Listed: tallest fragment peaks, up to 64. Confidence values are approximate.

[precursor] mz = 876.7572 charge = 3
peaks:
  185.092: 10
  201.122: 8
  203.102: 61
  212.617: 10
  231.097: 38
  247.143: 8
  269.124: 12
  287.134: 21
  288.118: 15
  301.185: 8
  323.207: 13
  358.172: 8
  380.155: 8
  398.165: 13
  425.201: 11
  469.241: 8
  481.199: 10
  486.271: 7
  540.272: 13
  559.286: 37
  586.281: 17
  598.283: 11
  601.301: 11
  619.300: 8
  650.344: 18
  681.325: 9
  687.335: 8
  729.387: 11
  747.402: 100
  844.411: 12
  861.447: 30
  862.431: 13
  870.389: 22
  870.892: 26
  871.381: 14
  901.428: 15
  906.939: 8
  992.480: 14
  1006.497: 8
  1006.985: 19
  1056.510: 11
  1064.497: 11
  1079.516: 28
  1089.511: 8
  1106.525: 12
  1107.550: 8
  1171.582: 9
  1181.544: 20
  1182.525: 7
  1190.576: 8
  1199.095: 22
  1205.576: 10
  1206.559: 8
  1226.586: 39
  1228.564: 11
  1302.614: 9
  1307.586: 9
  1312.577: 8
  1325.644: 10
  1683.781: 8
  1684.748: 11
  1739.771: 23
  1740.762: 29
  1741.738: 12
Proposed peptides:
  TEGGATVTVKDDQVFSMNPPKYDK picked at isotope +1: 0.80
  TEGGATVTVKDDQ[+0.9840]VFSMNPPKYDK: 0.10
Deamidation and a 13C precursor both add about 1 Da.
Neutral mass: 2627.250 Da (M+1 peak)
Fragment assignments (first sequence): {"y3": 425.20, "y5": 650.34, "y6": 747.40, "y7": 861.45, "y8": 992.48, "y9": 1079.52, "y9++": 540.27, "y10": 1226.59, "y11": 1325.64, "y14": 1683.78, "y17++": 1006.50, "y22++": 1199.10, "b2": 231.10, "b3": 288.12, "b13": 1302.61, "y6-H2O": 729.39, "y7-NH3": 844.41, "y22-NH3++": 1190.58, "b5-H2O": 398.17, "b7-H2O": 598.28, "a2": 203.10, "TV internal": 201.12, "VF internal": 247.14, "GGAT internal": 287.13, "PPK internal": 323.21, "PPKY internal": 486.27}

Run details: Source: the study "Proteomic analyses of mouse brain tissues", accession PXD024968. Species sampled: Mus musculus. enzyme=trypsin. Precursors were fragmented using HCD; instrument: Q Exactive HF.